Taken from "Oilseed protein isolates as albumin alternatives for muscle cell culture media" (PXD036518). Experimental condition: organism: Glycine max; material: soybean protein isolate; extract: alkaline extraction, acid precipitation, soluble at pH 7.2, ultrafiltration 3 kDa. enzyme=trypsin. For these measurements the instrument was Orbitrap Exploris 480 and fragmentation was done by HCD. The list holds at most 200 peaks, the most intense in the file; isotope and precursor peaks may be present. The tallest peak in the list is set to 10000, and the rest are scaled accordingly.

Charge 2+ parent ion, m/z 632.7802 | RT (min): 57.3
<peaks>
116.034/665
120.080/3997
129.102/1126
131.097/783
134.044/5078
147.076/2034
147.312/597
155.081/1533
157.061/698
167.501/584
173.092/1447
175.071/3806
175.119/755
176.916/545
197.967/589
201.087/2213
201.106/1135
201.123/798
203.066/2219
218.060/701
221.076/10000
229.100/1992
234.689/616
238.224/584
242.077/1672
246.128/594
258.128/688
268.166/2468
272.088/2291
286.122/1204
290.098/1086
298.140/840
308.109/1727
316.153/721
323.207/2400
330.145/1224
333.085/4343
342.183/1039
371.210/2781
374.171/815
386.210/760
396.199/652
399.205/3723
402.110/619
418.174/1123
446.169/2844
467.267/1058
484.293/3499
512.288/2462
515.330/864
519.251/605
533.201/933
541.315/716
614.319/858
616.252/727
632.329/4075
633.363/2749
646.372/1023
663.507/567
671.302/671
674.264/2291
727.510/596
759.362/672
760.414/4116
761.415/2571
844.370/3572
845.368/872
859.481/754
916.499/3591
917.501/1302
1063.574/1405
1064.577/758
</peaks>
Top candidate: LGPMIGC(cam)DLSSD
Posterior probability: 99%
Elemental formula: C51H85N13O20S2
Monoisotopic mass: 1263.5475 Da
Precursor error: -1.3 ppm
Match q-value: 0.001
Peak annotations: 221.08 is y2, 134.04 is y1, 333.09 is internal-GC(cam)D, 399.21 is b4, 844.37 is b8, 484.29 is a5, 446.17 is internal-IGC(cam)D, 371.21 is a4, 268.17 is b3, 512.29 is b5, 674.26 is internal-PMIGC(cam)D, 203.07 is y2-H2O, 308.11 is y3, 286.12 is internal-GPM, 290.10 is y3-H2O, 342.18 is internal-PMI, 845.37 is b8 iso1, 116.03 is y1-H2O